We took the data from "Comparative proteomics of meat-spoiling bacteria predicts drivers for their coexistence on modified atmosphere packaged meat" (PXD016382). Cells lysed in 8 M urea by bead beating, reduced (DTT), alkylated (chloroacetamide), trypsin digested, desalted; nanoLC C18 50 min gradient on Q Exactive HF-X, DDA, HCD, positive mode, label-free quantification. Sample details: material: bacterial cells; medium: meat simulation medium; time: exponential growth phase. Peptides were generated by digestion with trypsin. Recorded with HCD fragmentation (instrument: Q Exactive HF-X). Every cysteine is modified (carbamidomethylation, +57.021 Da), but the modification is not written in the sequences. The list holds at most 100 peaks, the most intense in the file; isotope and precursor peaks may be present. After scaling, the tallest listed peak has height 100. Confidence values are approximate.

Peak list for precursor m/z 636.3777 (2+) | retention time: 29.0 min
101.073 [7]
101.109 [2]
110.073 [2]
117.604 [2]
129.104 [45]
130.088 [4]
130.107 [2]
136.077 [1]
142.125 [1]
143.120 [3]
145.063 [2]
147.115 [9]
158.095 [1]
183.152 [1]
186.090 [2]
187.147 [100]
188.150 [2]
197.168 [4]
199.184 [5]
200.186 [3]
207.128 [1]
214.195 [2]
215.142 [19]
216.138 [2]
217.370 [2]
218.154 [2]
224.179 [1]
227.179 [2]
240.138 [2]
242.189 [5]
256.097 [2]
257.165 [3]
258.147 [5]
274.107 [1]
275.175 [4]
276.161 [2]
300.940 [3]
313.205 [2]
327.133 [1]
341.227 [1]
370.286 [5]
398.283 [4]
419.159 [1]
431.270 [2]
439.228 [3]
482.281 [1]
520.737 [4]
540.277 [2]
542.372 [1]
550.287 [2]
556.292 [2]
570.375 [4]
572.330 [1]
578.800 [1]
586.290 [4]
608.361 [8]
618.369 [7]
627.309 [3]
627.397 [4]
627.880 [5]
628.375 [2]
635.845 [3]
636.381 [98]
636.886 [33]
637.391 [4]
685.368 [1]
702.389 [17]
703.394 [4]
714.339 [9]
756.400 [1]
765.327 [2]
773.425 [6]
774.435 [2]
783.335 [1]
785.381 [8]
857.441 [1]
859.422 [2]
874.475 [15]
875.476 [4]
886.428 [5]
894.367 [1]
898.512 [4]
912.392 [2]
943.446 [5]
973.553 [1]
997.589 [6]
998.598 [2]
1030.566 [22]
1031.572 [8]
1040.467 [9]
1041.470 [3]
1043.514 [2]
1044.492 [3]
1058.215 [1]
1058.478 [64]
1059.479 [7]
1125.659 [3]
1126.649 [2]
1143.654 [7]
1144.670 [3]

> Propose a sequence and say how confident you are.
KIGVTAPSSGVQK
Match confidence: firm

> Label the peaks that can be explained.
147.115 (y1); 275.175 (y2); 431.270 (y4); 702.389 (y7); 773.425 (y8); 874.475 (y9); 973.553 (y10); 1030.566 (y11); 1143.654 (y12); 572.330 (y12++); 242.189 (b2); 398.283 (b4); 570.375 (b6); 898.512 (b10); 997.589 (b11); 129.104 (y1-H2O); 130.088 (y1-NH3); 257.165 (y2-H2O); 258.147 (y2-NH3); 685.368 (y7-NH3); 756.400 (y8-NH3); 857.441 (y9-NH3); 224.179 (b2-H2O); 101.109 (a1); 214.195 (a2); 370.286 (a4); 542.372 (a6); 636.381 (precursor++); 101.073 (imm(Q)); 130.107 (y1-H2O isotope); 636.886 (precursor++ isotope); 637.391 (precursor++ 2nd isotope); 703.394 (y7 isotope); 774.435 (y8 isotope); 875.476 (y9 isotope); 998.598 (b11 isotope); 1031.572 (y11 isotope)

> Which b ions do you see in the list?
b2, b4, b6, b10 and b11.